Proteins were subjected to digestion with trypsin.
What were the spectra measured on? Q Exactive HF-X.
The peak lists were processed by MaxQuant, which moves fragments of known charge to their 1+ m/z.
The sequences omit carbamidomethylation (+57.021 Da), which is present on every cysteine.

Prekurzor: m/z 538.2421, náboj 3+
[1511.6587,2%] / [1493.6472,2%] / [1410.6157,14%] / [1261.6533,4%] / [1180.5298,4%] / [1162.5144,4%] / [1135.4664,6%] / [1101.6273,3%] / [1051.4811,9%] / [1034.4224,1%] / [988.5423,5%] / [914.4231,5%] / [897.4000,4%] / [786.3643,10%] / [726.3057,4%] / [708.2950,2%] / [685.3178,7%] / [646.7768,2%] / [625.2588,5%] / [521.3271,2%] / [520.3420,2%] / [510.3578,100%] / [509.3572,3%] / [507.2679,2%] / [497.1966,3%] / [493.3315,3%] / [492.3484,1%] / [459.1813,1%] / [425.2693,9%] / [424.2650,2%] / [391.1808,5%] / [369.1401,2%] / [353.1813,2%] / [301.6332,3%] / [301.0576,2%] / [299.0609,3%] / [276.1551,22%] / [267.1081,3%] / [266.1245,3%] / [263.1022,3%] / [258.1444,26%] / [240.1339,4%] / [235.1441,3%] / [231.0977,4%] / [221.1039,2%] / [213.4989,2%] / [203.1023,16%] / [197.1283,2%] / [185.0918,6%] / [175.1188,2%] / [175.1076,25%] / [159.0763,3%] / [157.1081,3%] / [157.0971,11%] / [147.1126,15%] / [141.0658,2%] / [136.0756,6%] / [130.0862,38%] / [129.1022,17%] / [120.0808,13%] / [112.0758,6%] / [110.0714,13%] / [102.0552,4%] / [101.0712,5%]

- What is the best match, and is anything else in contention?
  TTTEEHQTFFDEK 99%

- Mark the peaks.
  130.0862 y1-NH3, 258.1444 y2-H2O, 175.1076 a2, 276.1551 y2, 129.1022 y1-H2O, 203.1023 b2, 147.1126 y1, 1410.6157 y11, 110.0714 imm. H, 120.0808 imm. F, 786.3643 y6, 1051.4811 y8, 685.3178 y5, 185.0918 b2-H2O, 914.4231 y7, 391.1808 y3, 101.0712 imm. Q, 231.0977 int. TE, 1162.5144 y9-H2O, 897.4000 y7-NH3, 1180.5298 y9, 102.0552 imm. E, 497.1966 int. TEEH, 267.1081 int. EH, 266.1245 int. HQ, 263.1022 int. FD, 1511.6587 y12, 1493.6472 y12-H2O, 646.7768 y10-NH3(2+)

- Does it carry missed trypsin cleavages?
  None present.